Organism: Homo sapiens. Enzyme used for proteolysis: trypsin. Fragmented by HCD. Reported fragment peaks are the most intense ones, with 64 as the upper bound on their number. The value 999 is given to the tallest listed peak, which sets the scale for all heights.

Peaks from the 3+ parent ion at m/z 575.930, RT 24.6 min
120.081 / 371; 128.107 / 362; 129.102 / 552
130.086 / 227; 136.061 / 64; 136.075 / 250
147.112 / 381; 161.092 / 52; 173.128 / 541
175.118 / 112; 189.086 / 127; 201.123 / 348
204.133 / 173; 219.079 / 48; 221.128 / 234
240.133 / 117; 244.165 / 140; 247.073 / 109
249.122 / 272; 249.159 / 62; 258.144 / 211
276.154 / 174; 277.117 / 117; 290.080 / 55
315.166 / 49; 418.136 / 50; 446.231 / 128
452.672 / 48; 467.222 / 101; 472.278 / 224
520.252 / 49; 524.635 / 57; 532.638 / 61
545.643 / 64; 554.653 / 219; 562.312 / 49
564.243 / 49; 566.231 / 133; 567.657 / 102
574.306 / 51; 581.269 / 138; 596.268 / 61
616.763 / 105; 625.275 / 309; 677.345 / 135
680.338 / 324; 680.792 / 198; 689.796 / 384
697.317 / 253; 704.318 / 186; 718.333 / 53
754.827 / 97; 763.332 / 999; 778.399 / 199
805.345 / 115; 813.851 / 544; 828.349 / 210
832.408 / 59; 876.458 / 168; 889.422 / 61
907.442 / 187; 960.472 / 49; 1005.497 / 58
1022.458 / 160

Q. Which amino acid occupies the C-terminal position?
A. Lysine, i.e. K.

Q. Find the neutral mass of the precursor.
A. 1724.768 Da, obtained as 3 × (m/z − 1.00728).

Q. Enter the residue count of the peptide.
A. 14 residues in total.

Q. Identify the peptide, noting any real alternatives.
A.
- VTFEC[+57.0215]EQKEENQGK (confident)

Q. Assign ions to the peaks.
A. F immonium at 120.08, y1-H2O at 129.10, y1-NH3 at 130.09, y1 at 147.11, a2 at 173.13, b2 at 201.12, y2 at 204.13, internal-TF-CO at 221.13, internal-KE-H2O at 240.13, internal-TF at 249.12, internal-KE at 258.14, internal-FE at 277.12, internal-EC[+57.0215] at 290.08, y3-NH3 at 315.17, internal-C[+57.0215]EQ at 418.14, y4 at 446.23, y10-NH3++ at 616.76, y10++ at 625.28, y11-H2O++ at 680.79, y11++ at 689.80, y6 at 704.32, y12++ at 763.33, y13-NH3++ at 805.35, y13++ at 813.85, y7 at 832.41, y8 at 960.47, b8 at 1022.46

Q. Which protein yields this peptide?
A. Breast cancer type 1 susceptibility protein (BRCA1, P38398), residues 899 to 912.

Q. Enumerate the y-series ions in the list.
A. y1, y2, y4, y6, y7, y8, y10, y11, y12 and y13.